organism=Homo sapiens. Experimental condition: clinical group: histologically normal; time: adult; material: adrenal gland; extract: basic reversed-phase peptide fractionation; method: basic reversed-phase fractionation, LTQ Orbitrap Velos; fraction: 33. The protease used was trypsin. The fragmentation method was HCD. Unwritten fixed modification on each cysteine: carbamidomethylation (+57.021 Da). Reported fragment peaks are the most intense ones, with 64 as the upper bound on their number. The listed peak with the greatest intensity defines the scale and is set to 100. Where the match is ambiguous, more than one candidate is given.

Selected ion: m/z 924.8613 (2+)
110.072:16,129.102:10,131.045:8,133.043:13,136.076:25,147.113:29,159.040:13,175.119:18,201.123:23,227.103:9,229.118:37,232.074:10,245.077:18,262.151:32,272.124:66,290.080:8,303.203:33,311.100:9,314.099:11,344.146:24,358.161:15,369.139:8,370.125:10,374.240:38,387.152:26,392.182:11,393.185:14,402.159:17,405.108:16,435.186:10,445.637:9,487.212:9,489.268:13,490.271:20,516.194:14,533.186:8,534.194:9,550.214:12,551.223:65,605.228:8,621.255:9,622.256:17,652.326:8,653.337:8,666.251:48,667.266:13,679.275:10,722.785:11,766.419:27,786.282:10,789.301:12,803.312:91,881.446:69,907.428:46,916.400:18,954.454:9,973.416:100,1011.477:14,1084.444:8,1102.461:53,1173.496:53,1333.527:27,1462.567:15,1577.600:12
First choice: [Carbamyl]-DLDECAEGLHDCESR, 99%
Error: +1.6 ppm; Bond coverage: 13 of 14; Species: Homo sapiens; Observed mass: 1847.708 Da; Residues whose order the peaks leave open: C12-E13
Fragment assignments:
110.072:16 immonium H,129.102:10 none,131.045:8 a1,133.043:13 immonium C(cam),136.076:25 none,147.113:29 none,159.040:13 b1,175.119:18 y1,201.123:23 int. LD-28,227.103:9 none,229.118:37 int. LD,232.074:10 int. CA,245.077:18 int. DE,262.151:32 y2,272.124:66 b2,290.080:8 int. EC,303.203:33 none,311.100:9 none,314.099:11 none,344.146:24 none,358.161:15 int. LDE,369.139:8 b3-18,370.125:10 none,374.240:38 none,387.152:26 b3,392.182:11 none,393.185:14 none,402.159:17 none,405.108:16 int. DEC,435.186:10 none,445.637:9 none,487.212:9 y8^2+,489.268:13 none,490.271:20 none,516.194:14 b4,533.186:8 none,534.194:9 y4-17,550.214:12 none,551.223:65 y4,605.228:8 none,621.255:9 none,622.256:17 none,652.326:8 none,653.337:8 none,666.251:48 y5,667.266:13 y11^2+,679.275:10 none,722.785:11 y12-18^2+,766.419:27 none,786.282:10 y6-17,789.301:12 y13^2+,803.312:91 y6,881.446:69 none,907.428:46 none,916.400:18 y7,954.454:9 none,973.416:100 y8,1011.477:14 none,1084.444:8 y9-18,1102.461:53 y9,1173.496:53 y10,1333.527:27 y11,1462.567:15 y12,1577.600:12 y13